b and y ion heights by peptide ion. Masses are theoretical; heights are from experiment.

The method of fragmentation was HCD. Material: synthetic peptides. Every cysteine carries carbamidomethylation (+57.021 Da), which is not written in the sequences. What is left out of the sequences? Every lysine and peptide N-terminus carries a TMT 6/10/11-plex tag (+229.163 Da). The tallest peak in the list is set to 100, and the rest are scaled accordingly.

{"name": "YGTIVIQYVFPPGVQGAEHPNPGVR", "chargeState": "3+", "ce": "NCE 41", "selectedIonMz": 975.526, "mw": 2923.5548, "mass": [763.455,664.387,1004.598,876.539,551.303,639.357,175.119,776.416,428.262,1033.517,1414.719,1511.771,1167.661,756.389,393.234,707.863,1161.576,905.459,1317.666,450.255,1658.840,331.209], "RelativeIntensity": [100.0,70.0,42.0,40.0,27.0,27.0,21.0,21.0,14.0,14.0,14.0,14.0,10.0,9.0,8.0,7.0,7.0,6.0,6.0,5.0,3.0,2.0], "ion": ["b5","b4","b7","b6","b3","y6","y1","y7","y4","y10","y14","y15","b8","y15++","b1","y14++","y11","y8","y13","b2","y16","y3"]}

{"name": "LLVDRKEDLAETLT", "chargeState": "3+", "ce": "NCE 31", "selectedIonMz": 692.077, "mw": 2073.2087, "mass": [714.435,921.540,120.066,871.017,233.150,702.898,670.434,343.254,806.495,656.921,978.083,456.338,334.197,413.771,555.407,647.361,770.977,866.488,592.400], "RelativeIntensity": [100.0,81.0,71.5,71.5,61.9,61.9,52.4,23.8,23.8,19.1,19.1,14.3,9.5,9.5,9.5,9.5,9.5,9.5,4.8], "ion": ["b8++","b12++","y1","b11++","y2","y10++","b4","b1","b10++","b7++","b13++","b2","y3","b5++","b3","y6","b9++","y13++","b6++"]}

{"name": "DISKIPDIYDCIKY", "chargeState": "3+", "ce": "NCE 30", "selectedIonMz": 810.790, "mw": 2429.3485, "mass": [614.371,508.331,809.958,812.454,670.913,1203.628,451.789,1415.708,752.445,539.339,1090.544,345.197,927.481,889.974,1043.587,458.281,652.423,708.358,946.516,987.045,1015.655,902.571,545.313,556.858,943.529,1318.655,1528.792], "RelativeIntensity": [100.0,51.0,35.0,19.0,17.0,17.0,15.0,12.0,11.0,10.0,9.0,8.0,8.0,6.0,5.0,4.0,4.0,4.0,4.0,4.0,4.0,2.0,1.0,1.0,1.0,1.0,1.0], "ion": ["b7++","b5++","b10++","y4","b8++","y7","b4++","y9","b9++","y2","y6","b1","y5","b11++","y13++","b2","y3","y9++","b12++","y12++","b5","b4","b3","b6++","y11++","y8","y10"]}

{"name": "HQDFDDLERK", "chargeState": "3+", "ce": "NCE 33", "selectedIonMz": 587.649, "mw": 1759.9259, "mass": [387.755,445.269,576.317,987.437,610.315,872.410,494.222,376.276,266.692,697.859,367.229,633.830,305.661,436.709,495.288,693.336,502.782,550.764,1151.626,1229.564,1394.711], "RelativeIntensity": [100.0,79.0,60.0,39.0,38.0,30.0,27.0,23.0,18.0,17.0,16.0,8.0,7.0,6.0,5.0,5.0,2.0,2.0,2.0,2.0,2.0], "ion": ["y4++","y5++","y7++","b6","b3","b5","b6++","y1","y2++","y9++","b1","y8++","b3++","b5++","b2","b9++","y6++","b7++","y7","b8","y9"]}

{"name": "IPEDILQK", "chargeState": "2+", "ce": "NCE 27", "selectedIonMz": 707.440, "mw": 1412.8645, "mass": [343.254,1071.625,684.377,730.502,376.276,536.316,504.334,569.350,617.418,845.529,1038.603,910.545], "RelativeIntensity": [100.0,53.0,17.0,16.0,13.0,13.0,6.0,4.0,4.0,3.0,3.0,2.0], "ion": ["b1","y7","b4","y4","y1","y7++","y2","b3","y3","y5","b7","b6"]}

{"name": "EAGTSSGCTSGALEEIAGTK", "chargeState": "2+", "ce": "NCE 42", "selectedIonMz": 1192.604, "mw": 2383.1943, "mass": [359.213,534.345,376.276,605.382,430.250,487.271,588.319,477.323,675.351,718.466,762.383,819.405,979.435,847.509,1295.573,1224.536,1080.483,976.551,1167.515,1089.635,1217.694,1408.658,1537.700,1160.672,1304.726,1666.743], "RelativeIntensity": [100.0,64.0,58.0,47.0,42.0,36.0,32.0,25.0,25.0,19.0,16.0,14.0,14.0,10.0,10.0,8.0,7.0,6.0,6.0,4.0,3.0,3.0,3.0,2.0,2.0,1.0], "ion": ["b1","y3","y1","y4","b2","b3","b4","y2","b5","y5","b6","b7","b8","y6","b12","b11","b9","y7","b10","y8","y10","b13","b14","y9","y11","b15"]}

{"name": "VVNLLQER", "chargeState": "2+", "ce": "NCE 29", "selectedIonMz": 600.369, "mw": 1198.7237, "mass": [175.119,871.500,768.518,655.434,329.239,1025.619,896.577,428.307,542.350,772.431,432.220,545.304,304.162,658.388], "RelativeIntensity": [100.0,95.0,94.0,79.0,75.0,63.0,40.0,36.0,35.0,32.0,12.0,9.0,6.0,5.0], "ion": ["y1","y7","b5","b4","b1","b7","b6","b2","b3","y6","y3","y4","y2","y5"]}

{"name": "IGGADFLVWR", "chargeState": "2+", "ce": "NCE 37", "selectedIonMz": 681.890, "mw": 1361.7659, "mass": [643.361,720.419,790.430,175.119,903.514,1020.526,1002.582,343.254,361.198,400.276,528.334,963.505,457.297,460.267,573.351,835.446,906.483], "RelativeIntensity": [100.0,97.0,65.0,62.0,62.0,55.0,37.0,34.0,14.0,8.0,8.0,8.0,7.0,7.0,6.0,5.0,3.0], "ion": ["b5","y5","b6","y1","b7","y9","b8","b1","y2","b2","b4","y8","b3","y3","y4","y6","y7"]}

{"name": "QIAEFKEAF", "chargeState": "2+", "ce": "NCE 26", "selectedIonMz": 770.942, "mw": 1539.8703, "mass": [688.403,652.884,358.229,1070.572,1183.656,471.313,671.393,870.492,588.363,542.350,999.535,818.461,723.424], "RelativeIntensity": [100.0,81.0,66.0,59.0,47.0,44.0,38.0,38.0,24.0,22.0,19.0,13.0,12.0], "ion": ["b8++","b7++","b1","y7","y8","b2","b4","y5","b6++","b3","y6","b5","y4"]}

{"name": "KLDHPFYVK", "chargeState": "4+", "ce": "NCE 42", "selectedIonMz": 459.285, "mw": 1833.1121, "mass": [408.273,476.803,376.276,475.344,638.407,785.476,294.218,815.539,318.204,350.760,587.428], "RelativeIntensity": [100.0,22.0,20.0,15.0,13.0,4.0,3.0,3.0,2.0,2.0,1.0], "ion": ["b3++","b4++","y1","y2","y3","y4","b1++","b3","b4+++","b2++","b1"]}

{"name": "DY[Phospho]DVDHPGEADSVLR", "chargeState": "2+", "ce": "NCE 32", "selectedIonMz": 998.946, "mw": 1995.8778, "mass": [1080.543,917.349,943.484,474.303,703.254,1054.408,175.119,1294.639,1523.589,660.367,802.322,1195.570,345.197,588.227,826.851,846.432,911.890], "RelativeIntensity": [100.0,92.0,57.0,52.0,37.0,32.0,28.0,14.0,13.0,12.0,11.0,10.0,9.0,8.0,6.0,6.0,5.0], "ion": ["y10","b5","y9","y4","b3","b6","y1","y12","b11","y6","b4","y11","b1","b2","y14++","y8","b14++"]}

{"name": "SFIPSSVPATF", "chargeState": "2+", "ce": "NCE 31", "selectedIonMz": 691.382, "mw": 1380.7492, "mass": [947.540,577.355,848.472,435.224,267.134,464.271,166.086,761.440,1115.630,338.171], "RelativeIntensity": [100.0,98.0,85.0,53.0,35.0,20.0,15.0,12.0,11.0,4.0], "ion": ["b7","b3","b6","y4","y2","b2","y1","b5","b9","y3"]}

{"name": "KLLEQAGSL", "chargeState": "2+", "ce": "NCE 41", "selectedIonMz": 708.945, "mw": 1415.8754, "mass": [471.823,535.852,587.428,132.102,219.134,571.371,700.512,942.639,599.882,813.596,1070.697,276.155,643.398], "RelativeIntensity": [100.0,70.0,35.0,19.0,17.0,14.0,14.0,13.0,11.0,9.0,4.0,2.0,1.0], "ion": ["b4++","b5++","b1","y1","y2","b6++","b2","b4","b7++","b3","b5","y3","b8++"]}